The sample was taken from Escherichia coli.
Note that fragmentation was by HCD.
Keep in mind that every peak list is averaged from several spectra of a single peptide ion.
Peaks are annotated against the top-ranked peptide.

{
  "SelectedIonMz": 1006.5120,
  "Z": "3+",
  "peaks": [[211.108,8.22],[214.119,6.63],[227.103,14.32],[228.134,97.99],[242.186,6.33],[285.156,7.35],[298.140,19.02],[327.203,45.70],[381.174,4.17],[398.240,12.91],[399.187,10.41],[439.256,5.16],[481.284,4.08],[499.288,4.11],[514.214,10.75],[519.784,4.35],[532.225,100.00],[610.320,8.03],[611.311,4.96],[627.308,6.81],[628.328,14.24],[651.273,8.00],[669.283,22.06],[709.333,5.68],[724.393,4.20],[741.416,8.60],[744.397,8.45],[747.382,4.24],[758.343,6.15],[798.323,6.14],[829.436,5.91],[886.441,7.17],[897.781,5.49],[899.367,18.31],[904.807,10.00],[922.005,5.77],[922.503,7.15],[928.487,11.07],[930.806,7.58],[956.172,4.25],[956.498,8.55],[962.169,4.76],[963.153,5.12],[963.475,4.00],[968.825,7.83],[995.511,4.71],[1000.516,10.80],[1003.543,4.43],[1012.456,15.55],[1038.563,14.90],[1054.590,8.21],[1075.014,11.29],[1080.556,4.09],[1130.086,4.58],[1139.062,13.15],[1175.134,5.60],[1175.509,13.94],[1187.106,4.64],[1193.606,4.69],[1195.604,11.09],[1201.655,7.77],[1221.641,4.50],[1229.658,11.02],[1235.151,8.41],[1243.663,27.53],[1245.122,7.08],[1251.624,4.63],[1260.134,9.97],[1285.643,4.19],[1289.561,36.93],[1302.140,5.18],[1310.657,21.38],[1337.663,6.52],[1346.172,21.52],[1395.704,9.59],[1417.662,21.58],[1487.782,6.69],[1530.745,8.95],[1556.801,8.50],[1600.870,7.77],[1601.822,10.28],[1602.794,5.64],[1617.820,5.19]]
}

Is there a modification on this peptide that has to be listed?
Negative.

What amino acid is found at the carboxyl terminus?
Aspartate (D).

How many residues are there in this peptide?
The peptide is 27 residues long.

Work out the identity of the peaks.
ion	m/z
y5	532.225
y6	669.283
y7	798.323
y8	899.367
y9	1012.456
y10	1175.509
y11	1289.561
y12	1417.662
y12^2	709.333
y13	1530.745
y19^2	1075.014
y20^2	1139.062
y21^2	1195.604
y22^2	1260.134
y23^2	1310.657
y24^2	1346.172
y24^3	897.781
y25^2	1395.704
y25^3	930.806
y26^3	968.825
b2	228.134
b3	327.203
b4	398.240
b5	499.288
b6	628.328
b7	741.416
b10	1054.590
b11	1201.655
b14	1487.782
b14^2	744.397
b15	1600.870
b17^2	922.005
b18^2	1003.543
b21^2	1175.134
b22^2	1243.663
y5-H2O	514.214
y6-H2O	651.273
y21-NH3^2	1187.106
y22-NH3^2	1251.624
y23-NH3^2	1302.140
y24-NH3^2	1337.663
b2-NH3	211.108
b5-H2O	481.284
b6-H2O	610.320
b6-NH3	611.311
b7-NH3	724.393
b22-NH3^2	1235.151
precursor-H2O^3	1000.516
internal-NV	214.119
internal-PE	227.103
internal-LK	242.186
internal-NVA	285.156
internal-PEA	298.140
internal-PEAT	399.187
b17^2+i	922.503

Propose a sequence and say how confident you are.
INVATELKNAFSQALKNYLTEHPEATD [near certain]